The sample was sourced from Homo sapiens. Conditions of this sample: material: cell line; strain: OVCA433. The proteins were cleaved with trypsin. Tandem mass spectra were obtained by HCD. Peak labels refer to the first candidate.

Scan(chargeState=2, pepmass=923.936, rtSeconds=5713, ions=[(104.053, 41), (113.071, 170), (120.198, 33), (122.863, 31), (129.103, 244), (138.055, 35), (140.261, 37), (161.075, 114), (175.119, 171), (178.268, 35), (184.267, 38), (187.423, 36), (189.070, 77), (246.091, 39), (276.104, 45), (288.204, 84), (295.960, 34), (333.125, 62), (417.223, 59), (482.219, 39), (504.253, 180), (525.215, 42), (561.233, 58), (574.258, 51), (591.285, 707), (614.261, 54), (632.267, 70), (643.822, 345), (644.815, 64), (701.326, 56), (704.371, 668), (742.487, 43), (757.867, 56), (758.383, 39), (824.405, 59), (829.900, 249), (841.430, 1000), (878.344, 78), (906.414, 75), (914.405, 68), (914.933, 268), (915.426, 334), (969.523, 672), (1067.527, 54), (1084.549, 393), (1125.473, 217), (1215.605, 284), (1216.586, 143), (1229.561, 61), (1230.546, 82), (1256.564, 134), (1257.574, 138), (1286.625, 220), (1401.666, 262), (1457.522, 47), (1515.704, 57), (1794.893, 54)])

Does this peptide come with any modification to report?
No modifications to list.

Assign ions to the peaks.
y1 +R	175.12
y3 +QN	417.22
y4 +S	504.25
y5 +S	591.29
y6 +L	704.37
y7 +H	841.43
y8 +K	969.52
y9 +D	1084.55
y10 +M	1215.61
y11 +A	1286.63
y11²⁺	643.82
y12 +D	1401.67
y12²⁺	701.33
y13²⁺ +L	757.87
y15²⁺ +GS	829.90
b2 +GM	189.07
b3 +G	246.09
b4 +S	333.13
b6 +LD	561.23
b7 +A	632.27
b9 +MD	878.34
b12 +KHL	1256.56
y5-NH3	574.26
y7-NH3	824.41
y9-NH3	1067.53
b7-H2O	614.26
b11-H2O	1125.47
a2	161.08
p-H2O²⁺	914.93
p-NH3²⁺	915.43
internal MGS	276.10
imm M	104.05
b12 iso1	1257.57

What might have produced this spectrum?
GMGSLDAMDKHLSSQNR
How sure: very high